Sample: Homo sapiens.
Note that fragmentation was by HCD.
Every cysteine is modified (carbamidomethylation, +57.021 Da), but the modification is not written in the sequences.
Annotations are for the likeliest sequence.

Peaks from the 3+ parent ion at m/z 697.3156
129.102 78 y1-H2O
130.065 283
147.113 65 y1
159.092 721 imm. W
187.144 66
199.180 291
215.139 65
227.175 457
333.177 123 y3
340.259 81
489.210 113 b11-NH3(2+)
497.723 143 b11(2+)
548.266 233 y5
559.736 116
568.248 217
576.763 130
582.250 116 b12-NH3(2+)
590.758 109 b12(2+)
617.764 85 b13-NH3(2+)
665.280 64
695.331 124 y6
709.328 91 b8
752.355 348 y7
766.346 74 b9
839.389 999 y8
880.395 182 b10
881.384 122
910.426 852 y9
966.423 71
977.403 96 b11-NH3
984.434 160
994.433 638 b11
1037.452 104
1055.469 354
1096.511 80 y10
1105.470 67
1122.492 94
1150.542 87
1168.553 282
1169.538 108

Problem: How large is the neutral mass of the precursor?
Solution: Taking the proton mass 1.00728 off the m/z and then multiplying by 3 gives 2088.925 Da.

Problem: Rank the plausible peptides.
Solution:
  LSEHGGGAGNNWASGFSQGEK - 99%

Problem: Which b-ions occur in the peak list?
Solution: b8, b9, b10, b11 and b12.

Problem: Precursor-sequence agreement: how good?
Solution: Taking 697.3156 as the calculated m/z, the error equals 0.0 ppm.

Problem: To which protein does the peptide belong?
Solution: Tubulin gamma-2 chain (TUBG2, Q9NRH3), residues 93 to 113; it is shared, with other genes numbering 1.

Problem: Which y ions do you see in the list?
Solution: y1, y3, y5, y6, y7, y8, y9 and y10.